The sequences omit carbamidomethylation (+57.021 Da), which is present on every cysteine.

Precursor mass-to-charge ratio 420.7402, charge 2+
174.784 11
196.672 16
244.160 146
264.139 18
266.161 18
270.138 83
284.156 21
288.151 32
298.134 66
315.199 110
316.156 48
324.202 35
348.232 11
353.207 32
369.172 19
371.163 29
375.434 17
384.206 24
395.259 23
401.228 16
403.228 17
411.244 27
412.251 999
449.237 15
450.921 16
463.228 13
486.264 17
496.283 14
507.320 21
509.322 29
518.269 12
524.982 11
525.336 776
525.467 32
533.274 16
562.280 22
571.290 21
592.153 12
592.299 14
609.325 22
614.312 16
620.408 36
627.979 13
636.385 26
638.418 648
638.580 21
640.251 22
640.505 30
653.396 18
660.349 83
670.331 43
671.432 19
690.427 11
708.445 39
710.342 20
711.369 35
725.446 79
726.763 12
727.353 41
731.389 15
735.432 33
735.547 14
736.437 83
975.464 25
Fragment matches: y2 (244.16), y3 (315.20), y4 (412.25), y5 (525.34), y6 (638.42), y7 (725.45), b3-H2O (298.13), a3 (288.15), internal LLPA (395.26)
Ranking: {"DSLLPAPK": 0.99}
Formula: C38H65N9O12
Monoisotopic mass: 839.4753 Da
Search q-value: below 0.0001
Protein match: UTP--glucose-1-phosphate uridylyltransferase (PDIGIT_LOCUS7501, A0A9W4UDY4)
Location: 211-218
Protein's organism: Periconia digitata
Precursor neutral mass: 839.466 Da
Order not shown by the fragments: P7-K8

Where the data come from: The analysed material came from Periconia digitata. Recorded for this sample: strain: Y3 (CNCM I-4278); material: mycelium. Proteolysis: trypsin. Recorded on timsTOF Pro.